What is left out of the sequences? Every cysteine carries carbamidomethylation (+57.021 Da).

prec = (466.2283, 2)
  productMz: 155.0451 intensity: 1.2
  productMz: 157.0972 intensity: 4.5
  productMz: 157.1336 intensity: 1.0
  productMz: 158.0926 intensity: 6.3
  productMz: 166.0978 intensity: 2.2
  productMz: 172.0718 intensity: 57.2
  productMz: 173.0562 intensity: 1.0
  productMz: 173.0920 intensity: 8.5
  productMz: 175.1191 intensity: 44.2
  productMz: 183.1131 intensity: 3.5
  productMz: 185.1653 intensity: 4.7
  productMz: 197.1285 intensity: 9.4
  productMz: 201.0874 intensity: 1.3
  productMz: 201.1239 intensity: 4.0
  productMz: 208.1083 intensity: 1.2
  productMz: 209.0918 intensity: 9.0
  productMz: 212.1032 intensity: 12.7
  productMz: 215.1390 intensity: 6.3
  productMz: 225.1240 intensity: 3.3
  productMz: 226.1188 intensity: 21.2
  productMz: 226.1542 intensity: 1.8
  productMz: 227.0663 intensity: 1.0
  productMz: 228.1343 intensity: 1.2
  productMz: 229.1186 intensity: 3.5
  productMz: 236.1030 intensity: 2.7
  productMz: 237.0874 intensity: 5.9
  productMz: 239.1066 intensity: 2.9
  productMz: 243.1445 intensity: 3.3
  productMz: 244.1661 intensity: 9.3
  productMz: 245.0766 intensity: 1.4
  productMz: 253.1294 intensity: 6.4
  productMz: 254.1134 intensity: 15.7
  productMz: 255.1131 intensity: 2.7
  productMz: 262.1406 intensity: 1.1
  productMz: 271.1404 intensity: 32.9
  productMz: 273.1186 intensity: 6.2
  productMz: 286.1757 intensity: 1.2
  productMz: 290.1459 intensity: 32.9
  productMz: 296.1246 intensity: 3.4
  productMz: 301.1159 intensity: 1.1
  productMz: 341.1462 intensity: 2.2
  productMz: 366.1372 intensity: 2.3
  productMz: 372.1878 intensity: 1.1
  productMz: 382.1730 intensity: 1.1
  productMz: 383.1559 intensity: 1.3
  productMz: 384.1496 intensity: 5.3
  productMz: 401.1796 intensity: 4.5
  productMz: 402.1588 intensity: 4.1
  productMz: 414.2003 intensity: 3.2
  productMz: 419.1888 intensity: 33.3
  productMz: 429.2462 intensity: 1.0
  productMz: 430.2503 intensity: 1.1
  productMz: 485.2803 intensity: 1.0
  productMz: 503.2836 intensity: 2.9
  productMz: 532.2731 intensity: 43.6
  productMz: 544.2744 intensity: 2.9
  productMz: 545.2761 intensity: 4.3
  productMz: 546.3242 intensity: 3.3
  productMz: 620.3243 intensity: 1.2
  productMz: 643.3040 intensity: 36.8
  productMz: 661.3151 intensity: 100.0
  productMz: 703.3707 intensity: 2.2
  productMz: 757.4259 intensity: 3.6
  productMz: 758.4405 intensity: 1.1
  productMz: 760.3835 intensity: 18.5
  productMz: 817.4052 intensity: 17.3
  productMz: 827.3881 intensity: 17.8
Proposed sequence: NGVEIEDR (secure)
PTMs: none; Molecular formula: C37H62N12O16; Precursor error: +1.5 ppm; From protein: Transcriptional regulator, LacI family (SPO3684, Q5LM80); Protein's organism: Ruegeria pomeroyi; Residues whose order the peaks leave open: none
Peak labels:
ion	m/z
y1	175.1191
y2	290.1459
y3	419.1888
y4	532.2731
y5	661.3151
y6	760.3835
y7	817.4052
b2	172.0718
b3	271.1404
y1-NH3	158.0926
y2-NH3	273.1186
y3-H2O	401.1796
y3-NH3	402.1588
y5-H2O	643.3040
b2-NH3	155.0451
b3-H2O	253.1294
b3-NH3	254.1134
b4-H2O	382.1730
b4-NH3	383.1559
a3	243.1445
int. GV	157.0972
int. VE-CO	201.1239
int. ED-H2O	227.0663
int. VE	229.1186
int. ED	245.0766

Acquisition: The study covers Alteromonas macleodii and Ruegeria pomeroyi DSS-3. Sample conditions: strain: DSS-3; material: cells; medium: acetate. The proteins were cleaved with trypsin. The data come from Orbitrap Fusion.